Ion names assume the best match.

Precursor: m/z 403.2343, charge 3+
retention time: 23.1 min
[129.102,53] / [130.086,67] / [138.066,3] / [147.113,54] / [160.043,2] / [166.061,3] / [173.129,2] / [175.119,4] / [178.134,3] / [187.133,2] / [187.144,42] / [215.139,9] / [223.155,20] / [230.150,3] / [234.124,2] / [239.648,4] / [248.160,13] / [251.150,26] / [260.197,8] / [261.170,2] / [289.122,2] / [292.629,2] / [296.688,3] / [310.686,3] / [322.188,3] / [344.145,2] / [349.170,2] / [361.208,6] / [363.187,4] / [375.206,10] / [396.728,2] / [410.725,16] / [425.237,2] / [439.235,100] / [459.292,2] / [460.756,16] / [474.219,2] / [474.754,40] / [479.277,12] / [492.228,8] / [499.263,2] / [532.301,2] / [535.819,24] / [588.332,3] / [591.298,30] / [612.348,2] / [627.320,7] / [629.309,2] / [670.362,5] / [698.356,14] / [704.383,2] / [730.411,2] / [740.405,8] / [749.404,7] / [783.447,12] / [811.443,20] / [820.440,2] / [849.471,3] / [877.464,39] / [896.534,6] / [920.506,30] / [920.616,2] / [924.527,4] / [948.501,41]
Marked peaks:
- 147.113: y1
- 260.197: y2
- 459.292: y5
- 230.150: y5^2+
- 588.332: y6
- 730.411: y8
- 479.277: y10^2+
- 535.819: y11^2+
- 251.150: b2
- 322.188: b3
- 239.648: b4^2+
- 310.686: b6^2+
- 749.404: b7
- 375.206: b7^2+
- 820.440: b8
- 410.725: b8^2+
- 877.464: b9
- 439.235: b9^2+
- 948.501: b10
- 474.754: b10^2+
- 129.102: y1-18
- 130.086: y1-17
- 532.301: b5-17
- 223.155: a2
- 849.471: a9
- 920.506: a10
Assignment: HLARAAEAGAIK (99%)
Chemical formula: C52H90N18O15; Explained intensity: 69%; Bonds covered: 10 of 11; Source protein: Spectrin beta chain, non-erythrocytic 1 isoform X1 (LOC113507246, A0A7E5WZP3); Protein positions: 2536-2547; Stretches of unproven order: none

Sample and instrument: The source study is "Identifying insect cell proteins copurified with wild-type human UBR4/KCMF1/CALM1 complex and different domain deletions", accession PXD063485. Species: Trichoplusia ni. Experimental condition: strain: High Five cells; material: purified recombinant human UBR4/KCMF1/CALM1 complex with copurified insect proteins; extract: HisTrap affinity and size-exclusion purification. Protein cleavage by trypsin. For these measurements the instrument was Orbitrap Exploris 480 and fragmentation was done by HCD.